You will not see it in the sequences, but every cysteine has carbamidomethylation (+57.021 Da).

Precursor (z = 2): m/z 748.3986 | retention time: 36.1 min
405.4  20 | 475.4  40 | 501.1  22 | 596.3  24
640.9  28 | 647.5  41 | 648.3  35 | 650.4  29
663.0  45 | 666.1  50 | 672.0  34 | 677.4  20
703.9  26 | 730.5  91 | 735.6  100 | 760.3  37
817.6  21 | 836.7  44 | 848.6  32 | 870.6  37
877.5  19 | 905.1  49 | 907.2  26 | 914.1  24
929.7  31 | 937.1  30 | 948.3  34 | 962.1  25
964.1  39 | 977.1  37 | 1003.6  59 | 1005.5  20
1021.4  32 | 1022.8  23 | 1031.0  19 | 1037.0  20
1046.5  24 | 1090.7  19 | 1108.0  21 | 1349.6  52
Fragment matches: 475.4 y4, 735.6 y6 +FL, 848.6 y7 +I, 647.5 y11++, 1021.4 b9, 1349.6 b12 +SQI, 703.9 y12-H2O++, 501.1 b5-H2O, 1090.7 b10-H2O
Match: AMTSQEIFLSQIK
Confidence: 99%
Mods: none
Elemental formula: C66H110N16O21S
Theoretical neutral mass: 1494.7752 Da
Intensity explained: 26%
Cleavages seen: 5 of 12
Order not fixed by the main ion series: A1-M2, T3-E6, F8-L9, S10-I12

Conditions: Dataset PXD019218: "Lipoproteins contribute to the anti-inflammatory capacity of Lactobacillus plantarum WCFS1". This sample is of Lactiplantibacillus plantarum WCFS1 origin. Conditions of this sample: strain: WCFS1; material: culture supernatant proteins; medium: chemically defined medium; extract: TCA precipitation, SDS-PAGE gel slices; genotype: lgt deletion mutant; fraction: gel slice 5. Protein cleavage by trypsin. Spectra from LTQ Orbitrap, fragmentation method CID. Fragment m/z values are accurate only to about 0.5.